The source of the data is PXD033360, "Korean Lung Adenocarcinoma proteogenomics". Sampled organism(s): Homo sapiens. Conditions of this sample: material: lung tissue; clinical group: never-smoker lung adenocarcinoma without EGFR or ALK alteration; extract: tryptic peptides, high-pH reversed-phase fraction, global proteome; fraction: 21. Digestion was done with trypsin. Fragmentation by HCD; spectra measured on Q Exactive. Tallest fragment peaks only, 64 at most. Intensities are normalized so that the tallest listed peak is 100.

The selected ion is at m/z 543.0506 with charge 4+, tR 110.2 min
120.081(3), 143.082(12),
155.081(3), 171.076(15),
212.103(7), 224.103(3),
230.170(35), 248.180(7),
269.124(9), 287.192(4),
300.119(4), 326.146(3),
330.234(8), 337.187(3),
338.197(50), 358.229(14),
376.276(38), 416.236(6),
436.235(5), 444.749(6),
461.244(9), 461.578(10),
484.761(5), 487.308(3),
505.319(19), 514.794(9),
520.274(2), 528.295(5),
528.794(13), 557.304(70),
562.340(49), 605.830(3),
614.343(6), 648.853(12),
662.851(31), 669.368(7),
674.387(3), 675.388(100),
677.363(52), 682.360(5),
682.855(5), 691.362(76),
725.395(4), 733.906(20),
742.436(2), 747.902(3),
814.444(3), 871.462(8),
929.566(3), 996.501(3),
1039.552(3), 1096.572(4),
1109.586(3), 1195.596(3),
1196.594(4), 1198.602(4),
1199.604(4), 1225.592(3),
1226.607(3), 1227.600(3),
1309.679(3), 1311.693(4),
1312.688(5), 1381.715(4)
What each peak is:
- y(1)+, 376.276
- y(2)+, 505.319
- y(3)+, 562.340
- y(4)+, 675.388
- y(4)++, 338.197
- b(1)+, 287.192
- b(2)+, 358.229
- b(4)+, 528.295
- b(6)++, 416.236
- b(7)++, 444.749
- b(9)++, 528.794
- b(10)++, 557.304
- b(11)++, 605.830
- b(12)++, 662.851
- b(13)+, 1381.715
- b(13)++, 691.362
- b(14)++, 747.902
- y(2)-H2O+, 487.308
- b(6)-NH3+, 814.444
- b(7)-NH3+, 871.462
- b(7)-NH3++, 436.235
- b(8)-NH3++, 484.761
- b(9)-NH3+, 1039.552
- b(10)-NH3+, 1096.572
- b(13)-H2O++, 682.360
- b(13)-NH3++, 682.855
- a(2)+, 330.234
- int. P[Oxidation]G-CO, 143.082
- int. GP, 155.081
- int. P[Oxidation]G, 171.076
- int. PN, 212.103
- int. GPN, 269.124
- int. P[Oxidation]GE, 300.119
- int. GPNG, 326.146
- F immonium, 120.081
- intact tag, 230.170
Best hit: [TMT6plex]-GAP[Oxidation]GFRGPAGPNGIP[Oxidation]GEK[TMT6plex]
Confidence: likely, 70%
Observed mass: 2168.173 Da